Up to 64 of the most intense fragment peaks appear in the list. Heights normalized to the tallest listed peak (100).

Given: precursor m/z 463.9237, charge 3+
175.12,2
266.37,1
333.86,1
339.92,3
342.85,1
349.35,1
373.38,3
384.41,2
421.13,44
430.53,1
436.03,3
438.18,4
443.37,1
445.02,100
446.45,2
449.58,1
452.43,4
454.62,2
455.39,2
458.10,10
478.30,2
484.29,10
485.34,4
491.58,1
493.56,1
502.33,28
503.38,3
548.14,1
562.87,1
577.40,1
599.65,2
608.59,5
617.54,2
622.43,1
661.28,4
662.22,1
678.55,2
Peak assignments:
y5 2+: 339.92
y10 3+: 421.13
y7-H2O 2+: 436.03
y7 2+: 445.02
p-H2O 3+: 458.10
y3: 478.30
b4-H2O: 484.29
b4 or y8 2+: 502.33
b10 2+: 608.59
Matches:
#1 ETRDPITVFRR	0.99
Formula: C60H100N20O18; Bonds covered: 5 of 10

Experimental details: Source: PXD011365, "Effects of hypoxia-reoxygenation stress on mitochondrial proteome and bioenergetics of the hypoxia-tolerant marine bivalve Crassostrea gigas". Sampled organism(s): Magallana gigas. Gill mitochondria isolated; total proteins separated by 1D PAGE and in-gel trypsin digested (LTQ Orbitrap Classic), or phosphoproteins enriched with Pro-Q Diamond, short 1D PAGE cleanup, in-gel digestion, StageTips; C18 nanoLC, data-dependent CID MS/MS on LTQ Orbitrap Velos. Sample details: material: gill mitochondria. The digestion used trypsin. Precursors were fragmented using CID. MS2 resolution: low (0.5 m/z tolerance).